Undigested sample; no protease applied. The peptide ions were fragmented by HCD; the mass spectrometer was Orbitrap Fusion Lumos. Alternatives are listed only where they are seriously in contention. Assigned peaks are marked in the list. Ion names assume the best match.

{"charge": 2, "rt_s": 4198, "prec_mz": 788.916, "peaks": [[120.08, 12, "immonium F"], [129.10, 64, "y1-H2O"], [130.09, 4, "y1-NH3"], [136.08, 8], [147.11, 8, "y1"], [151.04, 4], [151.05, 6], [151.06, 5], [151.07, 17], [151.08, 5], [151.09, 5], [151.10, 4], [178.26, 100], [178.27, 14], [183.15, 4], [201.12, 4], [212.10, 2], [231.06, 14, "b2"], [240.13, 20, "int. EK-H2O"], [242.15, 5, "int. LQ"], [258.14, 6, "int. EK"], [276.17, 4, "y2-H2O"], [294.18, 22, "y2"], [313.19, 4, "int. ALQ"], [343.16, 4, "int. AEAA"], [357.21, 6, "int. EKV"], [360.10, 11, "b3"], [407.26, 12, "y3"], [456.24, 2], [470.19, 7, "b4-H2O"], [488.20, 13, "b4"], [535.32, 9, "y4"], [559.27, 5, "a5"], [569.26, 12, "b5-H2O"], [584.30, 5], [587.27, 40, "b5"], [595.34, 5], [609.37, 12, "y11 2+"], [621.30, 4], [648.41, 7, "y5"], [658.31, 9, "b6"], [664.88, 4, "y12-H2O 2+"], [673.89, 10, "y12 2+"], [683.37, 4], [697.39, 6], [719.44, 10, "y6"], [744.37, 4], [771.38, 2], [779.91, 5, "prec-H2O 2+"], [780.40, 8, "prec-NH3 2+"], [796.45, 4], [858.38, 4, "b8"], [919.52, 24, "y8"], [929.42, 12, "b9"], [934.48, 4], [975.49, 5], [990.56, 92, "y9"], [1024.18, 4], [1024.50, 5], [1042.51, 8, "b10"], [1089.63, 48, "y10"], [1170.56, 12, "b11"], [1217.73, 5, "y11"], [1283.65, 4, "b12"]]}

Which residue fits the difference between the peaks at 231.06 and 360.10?
The spacing of 129.04 matches glutamate (E), whose residue mass is 129.04.

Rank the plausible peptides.
DDEKVAEAALQIFK (confident, 99%)

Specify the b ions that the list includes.
b2, b3, b4, b5, b6, b8, b9, b10, b11 and b12.

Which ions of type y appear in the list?
y1, y2, y3, y4, y5, y6, y8, y9, y10, y11 and y12.

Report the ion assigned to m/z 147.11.
Peak at m/z 147.11, assigned y1: the last residue (K), charge 1+.

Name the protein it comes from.
Sister chromatid cohesion protein PDS5 homolog B (PDS5B, Q9NTI5), residues 680 to 693.